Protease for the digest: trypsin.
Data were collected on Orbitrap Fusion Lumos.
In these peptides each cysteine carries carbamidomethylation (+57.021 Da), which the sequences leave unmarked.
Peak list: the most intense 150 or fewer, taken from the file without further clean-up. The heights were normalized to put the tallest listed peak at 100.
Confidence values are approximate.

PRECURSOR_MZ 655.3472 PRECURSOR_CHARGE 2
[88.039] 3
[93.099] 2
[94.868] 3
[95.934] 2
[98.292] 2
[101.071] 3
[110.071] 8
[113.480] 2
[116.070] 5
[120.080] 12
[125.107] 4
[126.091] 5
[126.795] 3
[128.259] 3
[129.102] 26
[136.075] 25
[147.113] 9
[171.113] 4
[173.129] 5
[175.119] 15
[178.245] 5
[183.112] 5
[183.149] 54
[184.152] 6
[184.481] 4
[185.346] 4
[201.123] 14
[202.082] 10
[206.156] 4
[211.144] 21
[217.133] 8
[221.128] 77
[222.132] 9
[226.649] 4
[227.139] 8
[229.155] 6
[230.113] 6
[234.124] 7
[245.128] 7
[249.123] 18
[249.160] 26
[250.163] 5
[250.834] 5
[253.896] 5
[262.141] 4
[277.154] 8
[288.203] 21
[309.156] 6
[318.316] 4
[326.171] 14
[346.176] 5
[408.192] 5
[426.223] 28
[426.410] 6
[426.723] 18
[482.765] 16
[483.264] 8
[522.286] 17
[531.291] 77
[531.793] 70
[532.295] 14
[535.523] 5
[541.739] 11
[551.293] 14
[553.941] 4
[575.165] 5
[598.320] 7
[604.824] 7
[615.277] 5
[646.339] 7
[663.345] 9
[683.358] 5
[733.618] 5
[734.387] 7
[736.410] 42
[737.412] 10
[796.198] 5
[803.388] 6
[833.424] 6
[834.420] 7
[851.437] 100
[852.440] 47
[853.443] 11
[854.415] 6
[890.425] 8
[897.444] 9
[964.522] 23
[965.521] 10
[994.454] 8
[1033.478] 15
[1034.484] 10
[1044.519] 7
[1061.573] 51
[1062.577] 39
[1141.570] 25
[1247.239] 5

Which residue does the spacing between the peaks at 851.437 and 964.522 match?
The match is leucine or isoleucine (L/I): gap 113.085, residue mass 113.084.

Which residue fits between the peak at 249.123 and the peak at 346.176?
The match is proline (P): gap 97.053, residue mass 97.053.

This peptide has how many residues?
Residues: 11.

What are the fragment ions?
y7 at 851.437; a2 at 221.128; y9++ at 531.291; y9++ isotope at 531.793; internal PI-CO at 183.149; y9 at 1061.573; y7 isotope at 852.440; y6 at 736.410; y9 isotope at 1062.577; y7++ at 426.223; y8 at 964.522; internal PI at 211.144; b2 at 249.123; y7++ isotope at 426.723; y9-H2O++ at 522.286; y8++ at 482.765; y1 at 175.119; y9++ 2nd isotope at 532.295; internal PIN[+0.9840] at 326.171; y4 at 551.293; immonium F at 120.080; y7 2nd isotope at 853.443; y8 isotope at 965.521; y6 isotope at 737.412; a2 isotope at 222.132; y8++ isotope at 483.264; internal FP-CO at 217.133; precursor-H2O++ at 646.339; internal FP at 245.128; y10++ at 604.824; internal TQ at 230.113; internal PI-CO isotope at 184.152; y7-H2O at 833.424; b3 at 346.176; immonium Q at 101.071

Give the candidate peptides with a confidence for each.
TFPIN[+0.9840]GKFTQR, 0.99